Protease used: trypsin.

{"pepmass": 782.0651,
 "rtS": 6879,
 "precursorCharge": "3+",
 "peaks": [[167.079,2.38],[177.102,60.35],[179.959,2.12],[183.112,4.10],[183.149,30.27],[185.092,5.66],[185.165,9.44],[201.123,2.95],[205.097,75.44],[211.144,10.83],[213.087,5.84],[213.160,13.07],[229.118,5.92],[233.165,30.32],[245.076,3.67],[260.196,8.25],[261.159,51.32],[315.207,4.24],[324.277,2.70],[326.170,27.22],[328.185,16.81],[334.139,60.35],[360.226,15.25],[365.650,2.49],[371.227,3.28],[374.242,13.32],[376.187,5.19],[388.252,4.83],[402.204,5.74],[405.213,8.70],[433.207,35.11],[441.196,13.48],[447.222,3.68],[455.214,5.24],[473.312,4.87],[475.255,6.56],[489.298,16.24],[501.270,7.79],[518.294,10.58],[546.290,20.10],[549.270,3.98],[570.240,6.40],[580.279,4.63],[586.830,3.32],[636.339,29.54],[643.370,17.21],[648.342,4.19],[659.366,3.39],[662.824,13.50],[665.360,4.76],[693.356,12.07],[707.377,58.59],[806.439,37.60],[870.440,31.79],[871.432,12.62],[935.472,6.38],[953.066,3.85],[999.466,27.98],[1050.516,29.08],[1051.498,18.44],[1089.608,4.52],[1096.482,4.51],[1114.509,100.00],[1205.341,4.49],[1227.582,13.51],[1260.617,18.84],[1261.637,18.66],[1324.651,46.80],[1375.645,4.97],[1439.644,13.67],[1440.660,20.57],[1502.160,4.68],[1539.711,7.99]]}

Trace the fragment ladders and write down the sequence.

The 3+ precursor at m/z 782.0651 corresponds to a neutral mass of 2343.173 Da.

y series, C-terminal residue first, counted from water plus a proton (19.018):
y2 260.196: +241.178 = a gap that could be K + L/I
y3 388.252: +128.056 = Q
y4 489.298: +101.046 = T
y5 636.339: +147.041 = M(+15.99)
y6 707.377: +71.038 = A
y7 870.440: +163.063 = Y
y8 999.466: +129.026 = E
y9 1114.509: +115.043 = D
y10 1227.582: +113.073 = L/I
y11 1324.651: +97.069 = P
Mass difference, last y ion to MH+: 1019.53 = a stretch that the mass alone does not identify

b series read N-terminus first; origin at a proton (1.007):
b2 205.097: +204.090 = a gap that could be F + G
b3 334.139: +129.042 = E
b4 433.207: +99.068 = V
b5 546.290: +113.083 = L/I
b6 693.356: +147.066 = F
b7 806.439: +113.083 = L/I

Across the two ladders, b 806.439 to the complement of y 1324.651: 214.10 = a gap that could be D + V

Combined: [gap 204.090]EVLFL[gap 214.10]PLDEYAM(ox)TQ[gap 241.178]. These steps give only the mass of each gap. L stands for leucine or isoleucine, which have the same mass.

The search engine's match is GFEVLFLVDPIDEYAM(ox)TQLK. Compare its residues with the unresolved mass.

The gap of 204.090 is GF, calculated 204.090.
The gap of 214.10 is VD, calculated 214.095.
The gap of 241.178 is LK, calculated 241.179.
The whole peptide comes to 2343.171 Da, against 2343.173 measured.

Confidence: 0.99
Identified fragments:
a2	177.102
int PI-CO	183.149
int DP-CO	185.092
int VL-CO	185.165
int EV-CO	201.123
b2	205.097
int PI	211.144
int DP	213.087
int VL	213.160
int EV	229.118
int LF-CO	233.165
int DE	245.076
y2	260.196
int LF	261.159
int DPI	326.170
int LVD	328.185
b3	334.139
int VLF	360.226
y3-NH3	371.227
int LFL	374.242
int FEV	376.187
y3	388.252
a4	405.213
b4	433.207
int DPID	441.196
int PIDE	455.214
int VLFL	473.312
int FLVD	475.255
y4	489.298
a5	518.294
b5	546.290
y5	636.339
y11²⁺	662.824
a6	665.360
b6	693.356
y6	707.377
b7	806.439
y7	870.440
y8	999.466
y9-H2O	1096.482
y9	1114.509
y10	1227.582
y11	1324.651
y12	1439.644
y12 M+1	1440.660